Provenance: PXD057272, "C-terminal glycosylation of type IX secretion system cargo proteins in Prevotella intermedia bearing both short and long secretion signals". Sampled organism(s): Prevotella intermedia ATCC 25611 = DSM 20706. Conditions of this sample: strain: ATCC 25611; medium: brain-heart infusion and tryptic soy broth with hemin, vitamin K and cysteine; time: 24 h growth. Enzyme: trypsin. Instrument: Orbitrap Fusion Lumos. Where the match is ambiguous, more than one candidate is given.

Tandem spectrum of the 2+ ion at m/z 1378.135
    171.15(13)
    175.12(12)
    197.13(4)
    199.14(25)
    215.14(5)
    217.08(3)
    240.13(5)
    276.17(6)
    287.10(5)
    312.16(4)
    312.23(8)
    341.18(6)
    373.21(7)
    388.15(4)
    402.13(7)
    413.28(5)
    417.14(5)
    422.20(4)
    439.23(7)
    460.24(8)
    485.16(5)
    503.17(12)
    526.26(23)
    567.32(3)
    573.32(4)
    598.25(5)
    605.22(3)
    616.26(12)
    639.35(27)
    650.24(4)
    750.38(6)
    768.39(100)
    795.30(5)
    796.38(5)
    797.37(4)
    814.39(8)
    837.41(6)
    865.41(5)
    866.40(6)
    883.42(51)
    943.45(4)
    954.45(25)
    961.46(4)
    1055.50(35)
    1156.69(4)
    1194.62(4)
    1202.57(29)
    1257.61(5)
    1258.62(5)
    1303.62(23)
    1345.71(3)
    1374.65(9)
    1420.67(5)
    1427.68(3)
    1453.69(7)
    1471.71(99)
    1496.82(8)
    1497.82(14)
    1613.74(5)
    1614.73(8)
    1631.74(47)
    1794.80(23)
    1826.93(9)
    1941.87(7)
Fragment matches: 768.39: y6, 1471.71: y13, 883.42: y7, 1631.74: y14, 1055.50: y9, 1202.57: y10, 639.35: y5, 199.14: b2, 954.45: y8, 1303.62: y11, 526.26: y4, 1794.80: y15, 171.15: a2, 175.12: y1, 1374.65: y12, 312.23: b3, 814.39: b8, 1941.87: y16, 439.23: y3, 402.13: internal DGND, 1453.69: y13-H2O, 866.40: y7-NH3, 276.17: y2, 750.38: y6-H2O, 287.10: internal DGN, 413.28: b4, 796.38: b8-H2O, 1613.74: y14-H2O, 865.41: y7-H2O, 215.14: internal LT, 797.37: b8-NH3, 422.20: y3-NH3, 943.45: b9-H2O, 388.15: internal TDGN, 961.46: b9, 197.13: internal LT-H2O, 567.32: b6-H2O, 217.08: internal TD
Suggested sequence: VVLTDGNDFYC[+57.0215]PATFTADEISYTR
Confidence: secure, 99%
Formula: C122H179N29O42S; Cleavages seen: 19 of 23; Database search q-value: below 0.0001; Neutral mass: 2754.255 Da; Stretches of unproven order: D5-D8